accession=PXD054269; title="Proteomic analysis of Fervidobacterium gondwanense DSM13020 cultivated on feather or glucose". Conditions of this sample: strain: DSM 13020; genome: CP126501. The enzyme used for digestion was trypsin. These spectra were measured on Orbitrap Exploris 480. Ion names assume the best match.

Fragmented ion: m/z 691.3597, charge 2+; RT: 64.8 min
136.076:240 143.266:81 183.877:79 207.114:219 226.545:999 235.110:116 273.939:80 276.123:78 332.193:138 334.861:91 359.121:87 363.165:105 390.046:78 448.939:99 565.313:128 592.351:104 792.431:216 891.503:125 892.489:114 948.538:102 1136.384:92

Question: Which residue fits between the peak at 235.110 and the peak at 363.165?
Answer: Observed 128.055, residue mass 128.059, matched to glutamine (Q).

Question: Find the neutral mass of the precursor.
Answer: Take the m/z, subtract 1.00728, multiply what remains by 2, and you get 1380.705 Da.

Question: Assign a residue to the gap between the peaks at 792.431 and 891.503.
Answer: Gap: 99.072 | Match: valine (V) | Residue mass: 99.068

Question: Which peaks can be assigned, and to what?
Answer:
- y3 +NAK, 332.193
- y5 +FL, 592.351
- y7 +AE, 792.431
- y8 +V, 891.503
- b2 +AY, 235.110
- b3 +Q, 363.165
- y10-H2O++, 565.313
- a2, 207.114
- imm Y, 136.076

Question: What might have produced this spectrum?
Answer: {"AYQQVAEFLNAK": "99%"}

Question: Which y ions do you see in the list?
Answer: y3, y5, y7 and y8.